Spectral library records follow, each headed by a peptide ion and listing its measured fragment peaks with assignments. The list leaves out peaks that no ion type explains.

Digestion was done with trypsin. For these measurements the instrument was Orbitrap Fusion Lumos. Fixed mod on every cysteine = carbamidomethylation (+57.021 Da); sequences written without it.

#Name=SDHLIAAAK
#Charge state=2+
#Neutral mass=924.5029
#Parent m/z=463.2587
      m/e  Relative       Ion
=============================
  110.071        18    imm(H)
  129.102       100    y1-H2O
  130.086        21    y1-NH3
  147.113        28        y1
  218.150        20        y2
  289.186         6        y3
  322.114        10    b3-H2O
  340.125        22        b3
  360.225         8        y4
  453.209        15        b4
  473.312        11        y5
  566.294         5        b5
  586.392        11        y6
  637.330         9        b6
  723.453        16        y7
Assignment confidence: near certain, 99%

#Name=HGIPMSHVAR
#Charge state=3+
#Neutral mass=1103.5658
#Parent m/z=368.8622
      m/e  Relative       Ion
=============================
  104.053         8    imm(M)
  110.071       100    imm(H)
  158.092         4    y1-NH3
  167.093         5        a2
  175.119        29        y1
  195.087        30        b2
  209.140         5 internal-HV-CO
  225.098         9 internal-SH
  229.130         5    y2-NH3
  237.135         6 internal-HV
  241.645        13      y4++
  246.156        16        y2
  290.161        25    b3-H2O
  308.171        61        b3
  324.166         6 internal-SHV
  345.224        39        y3
  405.224         9        b4
  482.282        20        y4
  536.262         6        b5
  551.301        11    y5-H2O
  569.314        38        y5
  605.289         5    b6-H2O
  623.297         5        b6
  700.355        21        y6
  779.396         5    y7-H2O
  797.408        31        y7
Assignment confidence: near certain, 99%

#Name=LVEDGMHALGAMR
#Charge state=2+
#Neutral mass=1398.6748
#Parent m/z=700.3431
      m/e  Relative       Ion
=============================
  110.071        30    imm(H)
  175.119        17        y1
  185.164        60        a2
  209.103         4 internal-HA
  213.159        23        b2
  302.098         6 internal-EDG
  306.158         3        y2
  326.127         5 internal-GMH
  397.165         4 internal-GMHA
  434.216        26        y4
  547.300        35        y5
  618.338        59        y6
  755.397       100        y7
  782.347         5        b7
  853.383        10        b8
  886.435        13        y8
  943.458        67        y9
 1058.485        58       y10
 1169.513        28   y11-H2O
 1187.526       100       y11
 1286.595        30       y12
 1399.675        87    parent
Assignment confidence: near certain, 99%

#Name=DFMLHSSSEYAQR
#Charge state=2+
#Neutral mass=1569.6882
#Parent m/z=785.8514
      m/e  Relative       Ion
=============================
  104.053         8    imm(M)
  110.071        29    imm(H)
  175.119         9        y1
  223.154         3 internal-LH-CO
  225.098         6 internal-HS
  235.107        26        a2
  251.149         6 internal-LH
  263.102        49        b2
  286.150         3    y2-NH3
  394.142        22        b3
  537.278        10        y4
  616.291         6        a5
  644.287         6        b5
  731.316         4        b6
  753.351         9        y6
  776.845         3 parent-H2O++
  840.383        32        y7
  909.404         5    y8-H2O
  910.395         3    y8-NH3
  927.415        91        y8
 1046.463        23    y9-H2O
 1047.452         6    y9-NH3
 1064.473       100        y9
 1159.545         6   y10-H2O
 1177.558        22       y10
 1308.596         8       y11
 1570.685        16    parent
Assignment confidence: near certain, 99%

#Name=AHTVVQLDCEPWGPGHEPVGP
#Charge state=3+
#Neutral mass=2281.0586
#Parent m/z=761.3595
      m/e  Relative       Ion
=============================
  110.071        35    imm(H)
  116.070        57        y1
  173.092       100        y2
  209.103        40        b2
  292.138        18    b3-H2O
  310.150        26        b3
  320.170        27 internal-HTV-H2O
  338.182        52 internal-HTV
  369.210        13        y4
  391.206        18    b4-H2O
  409.218        23        b4
  508.288        28        b5
  636.346        35        b6
  674.325        25    y7-H2O
  749.433        14        b7
  789.390        21        y8
  846.411        36        y9
  864.451        16        b8
 1129.545        35       y11
 1153.530        20       b10
Assignment confidence: near certain, 99%